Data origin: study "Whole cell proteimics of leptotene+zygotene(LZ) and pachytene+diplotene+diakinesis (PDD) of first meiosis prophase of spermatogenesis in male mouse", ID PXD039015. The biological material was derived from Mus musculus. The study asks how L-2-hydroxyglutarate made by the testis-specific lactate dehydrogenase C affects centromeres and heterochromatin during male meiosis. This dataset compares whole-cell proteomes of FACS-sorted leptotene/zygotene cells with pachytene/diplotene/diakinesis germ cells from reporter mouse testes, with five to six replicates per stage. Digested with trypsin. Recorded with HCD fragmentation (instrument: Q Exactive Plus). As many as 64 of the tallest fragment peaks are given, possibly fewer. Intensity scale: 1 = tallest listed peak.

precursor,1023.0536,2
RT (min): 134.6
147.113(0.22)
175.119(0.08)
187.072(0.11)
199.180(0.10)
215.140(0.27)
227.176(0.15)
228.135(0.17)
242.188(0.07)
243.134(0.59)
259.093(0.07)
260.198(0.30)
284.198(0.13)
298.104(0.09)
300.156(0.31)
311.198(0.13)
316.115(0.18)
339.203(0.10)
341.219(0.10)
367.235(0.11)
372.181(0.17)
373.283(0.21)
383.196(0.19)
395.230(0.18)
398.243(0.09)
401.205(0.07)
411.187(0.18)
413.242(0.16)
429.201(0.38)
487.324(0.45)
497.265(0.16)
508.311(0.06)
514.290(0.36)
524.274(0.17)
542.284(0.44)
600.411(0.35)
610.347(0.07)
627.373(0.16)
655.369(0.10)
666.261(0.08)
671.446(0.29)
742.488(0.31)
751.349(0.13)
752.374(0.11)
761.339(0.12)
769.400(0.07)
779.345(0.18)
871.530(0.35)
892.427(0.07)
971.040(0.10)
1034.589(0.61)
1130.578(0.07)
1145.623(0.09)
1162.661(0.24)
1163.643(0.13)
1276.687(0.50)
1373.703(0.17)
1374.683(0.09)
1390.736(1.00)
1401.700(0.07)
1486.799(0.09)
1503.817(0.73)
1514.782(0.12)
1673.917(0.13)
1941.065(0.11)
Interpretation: LEEGLLNNQYEAALNLLK
Assignment confidence: secure
Matched intensity: 82%
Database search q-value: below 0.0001
Protein: WD repeat domain 36 (Wdr36, Q3TAQ9)
Location: 779-796
Taxon: Mus musculus
Assignments:
147.113,y1+
187.072,int EG
199.180,int LL-CO
215.140,a2+
227.176,int LL
228.135,int LN
242.188,y2-H2O+
243.134,b2+
259.093,int EE
260.198,y2+
284.198,int GLL
298.104,int EEG-H2O
300.156,int EGL
316.115,int EEG
341.219,int LLN
372.181,b3+
373.283,y3+
398.243,int GLLN
401.205,a4+
411.187,b4-H2O+
413.242,int EGLL
429.201,b4+
487.324,y4+
514.290,a5+
524.274,b5-H2O+
542.284,b5+
600.411,y5+
627.373,a6+
655.369,b6+
671.446,y6+
742.488,y7+
752.374,b7-NH3+
769.400,b7+
871.530,y8+
1034.589,y9+
1145.623,y10-NH3+
1162.661,y10+
1276.687,y11+
1373.703,y12-NH3+
1390.736,y12+
1486.799,y13-NH3+
1503.817,y13+
1673.917,y15+